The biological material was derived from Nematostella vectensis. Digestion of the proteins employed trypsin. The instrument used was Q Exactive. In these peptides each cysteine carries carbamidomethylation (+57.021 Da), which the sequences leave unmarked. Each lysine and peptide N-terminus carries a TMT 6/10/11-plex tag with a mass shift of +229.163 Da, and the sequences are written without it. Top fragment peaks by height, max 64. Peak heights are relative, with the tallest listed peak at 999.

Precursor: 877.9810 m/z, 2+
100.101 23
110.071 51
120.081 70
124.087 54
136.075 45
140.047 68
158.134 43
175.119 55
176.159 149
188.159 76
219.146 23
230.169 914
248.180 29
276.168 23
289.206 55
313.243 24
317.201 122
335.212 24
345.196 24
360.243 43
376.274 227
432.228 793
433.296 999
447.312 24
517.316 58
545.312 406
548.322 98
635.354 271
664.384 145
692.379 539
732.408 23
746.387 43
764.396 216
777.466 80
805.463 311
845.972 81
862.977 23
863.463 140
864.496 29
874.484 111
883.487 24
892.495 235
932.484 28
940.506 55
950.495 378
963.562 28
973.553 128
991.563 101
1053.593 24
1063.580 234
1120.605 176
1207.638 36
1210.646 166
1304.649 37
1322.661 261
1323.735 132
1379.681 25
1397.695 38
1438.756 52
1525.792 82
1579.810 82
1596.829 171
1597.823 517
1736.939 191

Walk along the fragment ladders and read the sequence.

The precursor sits at m/z 877.9810 with charge 2+, so the neutral mass is 1753.947 Da.

The y series is read from the C-terminus and starts from water plus a proton (19.018):
y1 376.274: +357.256 = K(+229.16)
y2 433.296: +57.022 = G
y3 548.322: +115.026 = D
y4 635.354: +87.032 = S
y5 764.396: +129.042 = E
y6 863.463: +99.067 = V
y7 950.495: +87.032 = S
y8 1063.580: +113.085 = L/I
y9 1210.646: +147.066 = F
y10 1323.735: +113.089 = L/I
y11 1438.756: +115.021 = D
Gap from the last y ion to MH+: 316.20 = S with the terminal +229.16

b series (read from the N-terminus; start 1.007, a proton):
b1 317.201: +316.194 = S with the terminal +229.16
b2 432.228: +115.027 = D
b3 545.312: +113.084 = L/I
b4 692.379: +147.067 = F
b5 805.463: +113.084 = L/I
b6 892.495: +87.032 = S
b7 991.563: +99.068 = V
b8 1120.605: +129.042 = E
b9 1207.638: +87.033 = S
b10 1322.661: +115.023 = D
b11 1379.681: +57.020 = G
Step from the last b ion to MH+ less water: 357.26 = K(+229.16)

Matched to SDLFLSVESDGK, 1753.950 Da calc. Caveat: nothing in these steps tells L from I.

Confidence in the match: 0.99
Fragment matches:
376.27 → y1 +K
433.30 → y2 +G
548.32 → y3 +D
635.35 → y4 +S
764.40 → y5 +E
863.46 → y6 +V
950.50 → y7 +S
1063.58 → y8 +L
1210.65 → y9 +F
1323.74 → y10 +L
1438.76 → y11 +D
317.20 → b1 +S
432.23 → b2 +D
545.31 → b3 +L
692.38 → b4 +F
805.46 → b5 +L
892.50 → b6 +S
991.56 → b7 +V
1120.61 → b8 +E
1207.64 → b9 +S
1322.66 → b10 +D
1379.68 → b11 +G
746.39 → y5-18
932.48 → y7-18
874.48 → b6-18
973.55 → b7-18
1304.65 → b10-18
289.21 → a1
517.32 → a3
664.38 → a4
777.47 → a5
864.50 → a6
963.56 → a7
120.08 → imm F
230.17 → whole tag